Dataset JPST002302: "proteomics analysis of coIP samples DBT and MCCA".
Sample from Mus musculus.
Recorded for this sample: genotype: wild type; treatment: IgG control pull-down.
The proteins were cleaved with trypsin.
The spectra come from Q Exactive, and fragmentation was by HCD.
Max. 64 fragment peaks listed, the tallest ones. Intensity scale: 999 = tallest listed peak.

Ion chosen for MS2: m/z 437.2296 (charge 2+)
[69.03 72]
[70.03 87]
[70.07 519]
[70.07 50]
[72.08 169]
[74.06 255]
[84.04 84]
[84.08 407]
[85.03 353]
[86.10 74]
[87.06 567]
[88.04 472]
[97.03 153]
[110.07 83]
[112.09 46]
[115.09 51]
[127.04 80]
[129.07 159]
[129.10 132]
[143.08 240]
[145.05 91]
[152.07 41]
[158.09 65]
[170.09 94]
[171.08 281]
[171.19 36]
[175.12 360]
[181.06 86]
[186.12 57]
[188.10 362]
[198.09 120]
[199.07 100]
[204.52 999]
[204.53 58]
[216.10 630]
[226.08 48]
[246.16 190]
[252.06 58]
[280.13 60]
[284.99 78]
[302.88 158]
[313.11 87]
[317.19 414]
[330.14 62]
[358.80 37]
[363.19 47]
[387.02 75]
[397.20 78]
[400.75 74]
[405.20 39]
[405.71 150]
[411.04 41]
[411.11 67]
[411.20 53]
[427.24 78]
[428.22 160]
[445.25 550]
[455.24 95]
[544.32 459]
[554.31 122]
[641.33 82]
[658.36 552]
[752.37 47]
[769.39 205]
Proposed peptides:
* NTNVQAAR (99%)
Mass error: -2.0 ppm
Intensity explained: 49%
Bond coverage: 6 of 7
Observed mass: 872.445 Da
Annotation:
[69.03 72] = n/a
[70.03 87] = n/a
[70.07 519] = n/a
[70.07 50] = n/a
[72.08 169] = imm(V)
[74.06 255] = imm(T)
[84.04 84] = imm(Q-NH3)
[84.08 407] = n/a
[85.03 353] = n/a
[86.10 74] = n/a
[87.06 567] = a1+
[88.04 472] = n/a
[97.03 153] = n/a
[110.07 83] = n/a
[112.09 46] = imm(R-NH3)
[115.09 51] = AA-CO internal
[127.04 80] = n/a
[129.07 159] = n/a
[129.10 132] = n/a
[143.08 240] = AA internal
[145.05 91] = n/a
[152.07 41] = n/a
[158.09 65] = y1-NH3+
[170.09 94] = n/a
[171.08 281] = n/a
[171.19 36] = n/a
[175.12 360] = y1+
[181.06 86] = n/a
[186.12 57] = n/a
[188.10 362] = a2+
[198.09 120] = b2-H2O+
[199.07 100] = b2-NH3+
[204.52 999] = n/a
[204.53 58] = n/a
[216.10 630] = b2+
[226.08 48] = n/a
[246.16 190] = y2+
[252.06 58] = n/a
[280.13 60] = n/a
[284.99 78] = n/a
[302.88 158] = n/a
[313.11 87] = b3-NH3+
[317.19 414] = y3+
[330.14 62] = b3+
[358.80 37] = n/a
[363.19 47] = n/a
[387.02 75] = n/a
[397.20 78] = n/a
[400.75 74] = n/a
[405.20 39] = n/a
[405.71 150] = n/a
[411.04 41] = n/a
[411.11 67] = n/a
[411.20 53] = b4-H2O+
[427.24 78] = y4-H2O+
[428.22 160] = p-H2O++
[445.25 550] = y4+
[455.24 95] = n/a
[544.32 459] = y5+
[554.31 122] = n/a
[641.33 82] = y6-NH3+
[658.36 552] = y6+
[752.37 47] = n/a
[769.39 205] = n/a